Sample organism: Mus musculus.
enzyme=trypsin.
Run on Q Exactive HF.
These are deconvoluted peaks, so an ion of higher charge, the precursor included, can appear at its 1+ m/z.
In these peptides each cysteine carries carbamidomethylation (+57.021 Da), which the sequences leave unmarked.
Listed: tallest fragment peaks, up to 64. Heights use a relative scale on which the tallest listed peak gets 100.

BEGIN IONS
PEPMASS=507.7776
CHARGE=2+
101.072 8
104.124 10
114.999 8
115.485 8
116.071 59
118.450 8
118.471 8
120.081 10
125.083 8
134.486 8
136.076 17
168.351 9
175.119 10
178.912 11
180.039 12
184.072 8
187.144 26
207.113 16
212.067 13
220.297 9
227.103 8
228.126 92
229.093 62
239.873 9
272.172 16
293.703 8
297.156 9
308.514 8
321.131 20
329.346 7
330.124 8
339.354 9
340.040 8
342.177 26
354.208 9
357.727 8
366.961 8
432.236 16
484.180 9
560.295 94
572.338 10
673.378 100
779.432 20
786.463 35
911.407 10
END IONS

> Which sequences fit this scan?
NNIIQAWR, probability 99%

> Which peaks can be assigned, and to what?
imm(Q) = 101.07, y1 = 175.12, b2-NH3 = 212.07, b2 = 229.09, b3 = 342.18, y3 = 432.24, y4 = 560.30, y5 = 673.38, y6 = 786.46

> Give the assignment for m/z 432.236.
m/z: 432.236 | Ion: y3 | Description: the last 3 residues (AWR), charge 1+

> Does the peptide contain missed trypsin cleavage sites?
It has none.